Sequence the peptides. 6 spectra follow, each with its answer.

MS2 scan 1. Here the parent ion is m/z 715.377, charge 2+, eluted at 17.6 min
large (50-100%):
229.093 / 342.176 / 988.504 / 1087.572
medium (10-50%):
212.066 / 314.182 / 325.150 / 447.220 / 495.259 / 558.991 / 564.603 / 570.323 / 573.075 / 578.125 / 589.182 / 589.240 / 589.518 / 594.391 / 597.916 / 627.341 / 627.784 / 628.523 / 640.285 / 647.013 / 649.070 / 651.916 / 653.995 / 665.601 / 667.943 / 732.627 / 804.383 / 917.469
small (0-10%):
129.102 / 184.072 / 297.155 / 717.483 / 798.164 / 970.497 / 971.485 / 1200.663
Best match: NNIVALNDKNGEK isolated at M+1, near certain
Precursor neutral mass: 1428.739 Da (M+1 peak)
Fragment assignments: 229.093 is b2 | 988.504 is y9 | 342.176 is b3 | 1087.572 is y10 | 917.469 is y8 | 804.383 is y7 | 212.066 is b2-NH3 | 325.150 is b3-NH3 | 314.182 is a3 | 495.259 is b5-NH3 | 447.220 is y4 | 1200.663 is y11 | 129.102 is y1-H2O | 971.485 is y9-NH3 | 970.497 is y9-H2O

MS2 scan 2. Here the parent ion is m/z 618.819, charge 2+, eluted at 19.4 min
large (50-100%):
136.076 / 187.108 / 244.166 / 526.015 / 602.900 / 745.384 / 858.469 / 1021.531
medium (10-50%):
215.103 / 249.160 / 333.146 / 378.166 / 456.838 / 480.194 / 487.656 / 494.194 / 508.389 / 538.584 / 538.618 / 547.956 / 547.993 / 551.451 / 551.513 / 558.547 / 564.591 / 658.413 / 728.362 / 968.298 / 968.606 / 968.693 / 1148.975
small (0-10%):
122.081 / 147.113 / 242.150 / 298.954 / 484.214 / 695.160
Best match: DVYLQNSTAPK isolated at M+1, near certain
Precursor neutral mass: 1235.623 Da (M+1 peak)
Fragment assignments: 745.384 is y7 | 187.108 is a2 | 858.469 is y8 | 1021.531 is y9 | 244.166 is y2 | 136.076 is immonium Y | 378.166 is b3 | 215.103 is b2 | 728.362 is y7-NH3 | 147.113 is y1 | 242.150 is int(LQ)

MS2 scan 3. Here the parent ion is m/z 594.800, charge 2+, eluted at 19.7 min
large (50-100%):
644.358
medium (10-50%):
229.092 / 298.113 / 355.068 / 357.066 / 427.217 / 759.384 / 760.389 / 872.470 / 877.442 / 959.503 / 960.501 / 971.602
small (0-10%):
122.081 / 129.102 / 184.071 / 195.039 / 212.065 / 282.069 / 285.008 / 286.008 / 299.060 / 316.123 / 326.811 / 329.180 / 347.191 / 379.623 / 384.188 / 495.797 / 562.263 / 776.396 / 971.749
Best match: NNSLDPSLEAK isolated at M+1, near certain
Precursor neutral mass: 1187.585 Da (M+1 peak)
Fragment assignments: 644.358 is y6 | 760.389 is y7+i | 759.384 is y7 | 960.501 is y9+i | 229.092 is b2 | 872.470 is y8 | 959.503 is y9 | 427.217 is int(PSLE) | 298.113 is b3-H2O | 212.065 is b2-NH3 | 329.180 is y3-H2O | 129.102 is y1-H2O | 347.191 is y3 | 316.123 is b3

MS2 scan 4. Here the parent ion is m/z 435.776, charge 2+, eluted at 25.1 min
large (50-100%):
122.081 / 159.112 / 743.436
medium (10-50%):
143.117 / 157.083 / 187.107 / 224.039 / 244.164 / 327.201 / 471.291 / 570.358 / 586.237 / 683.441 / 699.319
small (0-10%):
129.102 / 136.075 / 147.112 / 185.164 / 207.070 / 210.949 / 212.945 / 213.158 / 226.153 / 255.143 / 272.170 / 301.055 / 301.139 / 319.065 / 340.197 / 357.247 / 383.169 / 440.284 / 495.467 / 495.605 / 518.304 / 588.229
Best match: SVLVNLPK isolated at M+1, near certain
Precursor neutral mass: 869.537 Da (M+1 peak)
Fragment assignments: 159.112 is a2 | 683.441 is y6 | 244.164 is y2 | 327.201 is int(LVN) | 570.358 is y5 | 187.107 is b2 | 471.291 is y4 | 147.112 is y1 | 440.284 is int(LVNL) | 129.102 is y1-H2O | 226.153 is y2-H2O | 357.247 is y3

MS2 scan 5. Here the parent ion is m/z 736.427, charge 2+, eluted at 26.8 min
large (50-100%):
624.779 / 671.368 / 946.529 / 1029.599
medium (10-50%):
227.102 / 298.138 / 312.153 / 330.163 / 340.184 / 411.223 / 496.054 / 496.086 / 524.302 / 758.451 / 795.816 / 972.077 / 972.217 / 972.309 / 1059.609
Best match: APELLFKPELQGK isolated at M+2, very likely
Precursor neutral mass: 1470.839 Da (M+2 peak)
Fragment assignments: 671.368 is b6 | 946.529 is y8 | 1059.609 is y9 | 340.184 is int(PEL) | 524.302 is b5 | 411.223 is b4 | 298.138 is b3

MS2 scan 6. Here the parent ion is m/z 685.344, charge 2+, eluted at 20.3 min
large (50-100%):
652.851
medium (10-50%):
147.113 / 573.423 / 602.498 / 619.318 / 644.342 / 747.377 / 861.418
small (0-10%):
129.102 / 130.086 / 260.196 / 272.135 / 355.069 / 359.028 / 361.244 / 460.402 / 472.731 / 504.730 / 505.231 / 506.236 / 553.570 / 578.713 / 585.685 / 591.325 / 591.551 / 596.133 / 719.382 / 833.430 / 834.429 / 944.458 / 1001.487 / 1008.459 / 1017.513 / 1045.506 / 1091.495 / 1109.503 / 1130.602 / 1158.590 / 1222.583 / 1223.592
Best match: RDSFIQNM(ox)TLK isolated at M+1, near certain
Precursor neutral mass: 1368.673 Da (M+1 peak)
Fragment assignments: 652.851 is parent-CH4SO^2 | 747.377 is b6 | 619.318 is b5 | 147.113 is y1 | 861.418 is b7 | 260.196 is y2 | 506.236 is b4 | 591.325 is a5 | 505.231 is b8^2+i | 129.102 is y1-H2O | 504.730 is b8^2 | 1045.506 is b9-CH4SO | 1109.503 is b9 | 361.244 is y3 | 130.086 is y1-NH3 | 944.458 is b8-CH4SO | 1223.592 is b10+i | 1158.590 is b10-CH4SO | 272.135 is b2 | 1222.583 is b10 | 834.429 is a7+i | 719.382 is a6 | 833.430 is a7 | 1091.495 is b9-H2O | 1008.459 is b8

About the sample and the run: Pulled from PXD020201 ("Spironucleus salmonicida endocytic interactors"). Sampled organism(s): Spironucleus salmonicida. Enzyme: trypsin. Spectra were acquired on Orbitrap Fusion Lumos.